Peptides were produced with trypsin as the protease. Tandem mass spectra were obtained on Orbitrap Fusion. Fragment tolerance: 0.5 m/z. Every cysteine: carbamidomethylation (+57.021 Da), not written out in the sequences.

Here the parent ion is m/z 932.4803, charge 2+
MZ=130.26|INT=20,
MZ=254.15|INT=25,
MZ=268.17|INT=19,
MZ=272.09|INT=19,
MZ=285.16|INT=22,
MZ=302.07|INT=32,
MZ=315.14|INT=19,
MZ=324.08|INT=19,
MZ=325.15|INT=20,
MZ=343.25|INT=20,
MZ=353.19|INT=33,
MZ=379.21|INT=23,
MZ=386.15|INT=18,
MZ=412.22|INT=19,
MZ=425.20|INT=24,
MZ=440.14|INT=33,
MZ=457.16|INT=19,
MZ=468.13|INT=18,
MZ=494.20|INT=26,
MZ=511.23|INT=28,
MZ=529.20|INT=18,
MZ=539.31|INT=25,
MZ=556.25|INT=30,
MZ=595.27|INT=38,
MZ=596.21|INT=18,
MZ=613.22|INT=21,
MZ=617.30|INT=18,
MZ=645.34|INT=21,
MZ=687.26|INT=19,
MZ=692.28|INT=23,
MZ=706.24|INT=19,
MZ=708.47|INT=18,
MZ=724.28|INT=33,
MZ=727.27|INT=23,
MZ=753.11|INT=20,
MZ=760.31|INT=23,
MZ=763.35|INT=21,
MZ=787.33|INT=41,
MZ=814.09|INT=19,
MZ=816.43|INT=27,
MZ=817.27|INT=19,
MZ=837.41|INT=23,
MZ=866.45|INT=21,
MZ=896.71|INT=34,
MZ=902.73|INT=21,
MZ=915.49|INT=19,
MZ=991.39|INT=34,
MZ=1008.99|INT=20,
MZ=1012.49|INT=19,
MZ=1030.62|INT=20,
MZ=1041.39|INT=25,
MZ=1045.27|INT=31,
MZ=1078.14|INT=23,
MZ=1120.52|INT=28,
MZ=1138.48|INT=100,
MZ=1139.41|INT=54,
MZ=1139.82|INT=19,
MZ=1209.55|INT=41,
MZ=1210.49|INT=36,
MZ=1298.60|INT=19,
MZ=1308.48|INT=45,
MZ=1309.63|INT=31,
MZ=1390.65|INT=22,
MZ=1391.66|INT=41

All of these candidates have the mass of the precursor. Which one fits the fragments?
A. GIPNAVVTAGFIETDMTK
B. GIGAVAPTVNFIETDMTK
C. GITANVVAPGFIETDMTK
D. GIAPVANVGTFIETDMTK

C.

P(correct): 99%
Peak annotations:
b3-H2O 254.15
b3 272.09
a4 315.14
b4-H2O 325.15
b4 343.25
y3 379.21
b5-NH3 440.14
b5 457.16
y4 494.20
b6-NH3 539.31
b6 556.25
y5 595.27
y5 iso1 596.21
y6-H2O 706.24
b8-H2O 708.47
y6 724.28
y7 837.41
y9 1041.39
y10-H2O 1120.52
y10 1138.48
y10 iso1 1139.41
y11 1209.55
y11 iso1 1210.49
y12 1308.48
y12 iso1 1309.63
y13-NH3 1390.65